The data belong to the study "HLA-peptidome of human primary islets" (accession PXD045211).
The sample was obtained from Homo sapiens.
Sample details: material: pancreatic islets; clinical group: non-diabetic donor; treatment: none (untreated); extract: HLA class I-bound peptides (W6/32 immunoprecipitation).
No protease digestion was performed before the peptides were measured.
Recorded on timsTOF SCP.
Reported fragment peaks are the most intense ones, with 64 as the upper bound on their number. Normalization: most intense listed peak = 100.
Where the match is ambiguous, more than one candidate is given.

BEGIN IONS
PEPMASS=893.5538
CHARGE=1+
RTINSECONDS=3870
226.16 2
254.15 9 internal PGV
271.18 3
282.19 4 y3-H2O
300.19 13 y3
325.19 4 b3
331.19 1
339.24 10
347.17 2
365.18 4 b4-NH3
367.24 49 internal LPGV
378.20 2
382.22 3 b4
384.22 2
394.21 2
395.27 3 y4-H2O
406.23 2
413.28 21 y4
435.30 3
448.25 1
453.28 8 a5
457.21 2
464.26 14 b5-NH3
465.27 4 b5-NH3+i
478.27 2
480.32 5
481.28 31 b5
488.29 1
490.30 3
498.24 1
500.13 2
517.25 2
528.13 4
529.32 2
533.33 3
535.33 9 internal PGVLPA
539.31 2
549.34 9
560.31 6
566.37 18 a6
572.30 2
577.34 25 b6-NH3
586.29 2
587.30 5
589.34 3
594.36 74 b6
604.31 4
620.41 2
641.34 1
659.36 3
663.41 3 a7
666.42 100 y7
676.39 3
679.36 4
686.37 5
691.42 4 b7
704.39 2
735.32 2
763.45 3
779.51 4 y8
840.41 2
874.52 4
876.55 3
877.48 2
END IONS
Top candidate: NLPGVLPAL
Confidence in the match: very strong, 99%
Mods: none
Elemental formula: C42H72N10O11
Theoretical neutral mass: 892.5382 Da
Error: +9.3 ppm
Share of listed intensity explained: 77%
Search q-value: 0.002
From protein: Tetratricopeptide repeat protein 12 (TTC12, Q9H892)
Location: 424-432